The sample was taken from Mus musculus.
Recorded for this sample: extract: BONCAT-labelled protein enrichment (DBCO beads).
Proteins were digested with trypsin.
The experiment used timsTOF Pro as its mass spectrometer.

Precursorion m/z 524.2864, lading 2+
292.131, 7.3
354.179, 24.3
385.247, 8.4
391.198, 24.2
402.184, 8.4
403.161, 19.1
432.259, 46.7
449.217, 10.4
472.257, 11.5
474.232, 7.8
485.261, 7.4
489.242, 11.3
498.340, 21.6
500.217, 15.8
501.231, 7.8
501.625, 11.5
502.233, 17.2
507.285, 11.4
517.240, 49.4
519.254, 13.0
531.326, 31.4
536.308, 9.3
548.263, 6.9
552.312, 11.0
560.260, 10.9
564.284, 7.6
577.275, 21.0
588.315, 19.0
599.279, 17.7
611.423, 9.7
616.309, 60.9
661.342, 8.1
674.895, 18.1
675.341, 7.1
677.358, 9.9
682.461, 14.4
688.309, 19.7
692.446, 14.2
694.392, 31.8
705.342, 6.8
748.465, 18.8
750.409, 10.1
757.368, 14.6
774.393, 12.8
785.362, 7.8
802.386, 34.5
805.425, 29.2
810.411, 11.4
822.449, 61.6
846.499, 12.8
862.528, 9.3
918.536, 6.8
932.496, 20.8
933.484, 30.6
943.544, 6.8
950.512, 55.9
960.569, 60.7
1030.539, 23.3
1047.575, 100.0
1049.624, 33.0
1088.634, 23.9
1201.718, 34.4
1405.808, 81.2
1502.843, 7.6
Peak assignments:
| m/z | ion |
|---|---|
| 354.18 | b3 |
| 391.20 | internal-QYV |
| 432.26 | y3 |
| 449.22 | internal-YVW |
| 489.24 | a4 |
| 500.22 | b4-NH3 |
| 517.24 | b4 |
| 519.25 | internal-QQYV |
| 531.33 | y4 |
| 577.28 | internal-QYVW |
| 588.32 | a5 |
| 599.28 | b5-NH3 |
| 616.31 | b5 |
| 677.36 | y5-NH3 |
| 694.39 | y5 |
| 774.39 | a6 |
| 785.36 | b6-NH3 |
| 802.39 | b6 |
| 805.43 | y6-NH3 |
| 822.45 | y6 |
| 933.48 | y7-NH3 |
| 950.51 | y7 |
What it could be:
1. PQQYVWVK (high)
Elemental formula: C51H74N12O12
Theoretical neutral mass: 1046.5549 Da
Error: +3.2 ppm
Matched intensity: 45%
Bond coverage: 6 of 7
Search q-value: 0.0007
Source protein: Cell adhesion molecule 3 (Cadm3, Q99N28)
Residues: 260-267
Species: Mus musculus
Observed mass: 1046.558 Da
Specificity: one end was not made by the enzyme
Order taken from the database: V7-K8